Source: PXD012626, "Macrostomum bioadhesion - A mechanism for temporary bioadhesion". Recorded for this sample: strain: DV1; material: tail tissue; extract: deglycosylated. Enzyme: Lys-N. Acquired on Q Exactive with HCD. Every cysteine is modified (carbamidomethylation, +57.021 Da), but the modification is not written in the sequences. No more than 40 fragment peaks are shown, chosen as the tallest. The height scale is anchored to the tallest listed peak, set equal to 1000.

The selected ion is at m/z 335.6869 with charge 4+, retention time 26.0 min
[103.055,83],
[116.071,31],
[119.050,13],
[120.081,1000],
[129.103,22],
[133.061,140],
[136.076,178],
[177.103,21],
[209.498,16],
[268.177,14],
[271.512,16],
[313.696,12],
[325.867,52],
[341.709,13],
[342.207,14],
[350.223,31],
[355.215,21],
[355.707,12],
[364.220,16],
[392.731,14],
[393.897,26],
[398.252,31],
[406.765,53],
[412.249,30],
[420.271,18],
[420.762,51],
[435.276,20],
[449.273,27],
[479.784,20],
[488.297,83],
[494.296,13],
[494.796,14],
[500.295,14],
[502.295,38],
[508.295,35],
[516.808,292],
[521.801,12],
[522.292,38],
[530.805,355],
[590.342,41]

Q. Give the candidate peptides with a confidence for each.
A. KRQGRTLYGFGG [firm]

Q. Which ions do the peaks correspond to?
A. F immonium 120.081 | y2 133.061 | Y immonium 136.076 | b2-NH3 268.177 | b5^2+ 313.696 | b6-H2O^2+ 355.215 | b6-NH3^2+ 355.707 | b6^2+ 364.220 | b7-NH3^2+ 412.249 | b7^2+ 420.762 | b8^2+ 502.295 | b9-H2O^2+ 521.801 | b9-NH3^2+ 522.292 | b9^2+ 530.805

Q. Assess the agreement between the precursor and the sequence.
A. The error is +2.1 ppm, given a calculated m/z of 335.6862.

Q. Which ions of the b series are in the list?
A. b5, b6, b7, b8 and b9.

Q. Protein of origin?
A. Histone H4 (A0A1I8JLE2), residues 85 to 96 (not unique: other genes encoding it, 1).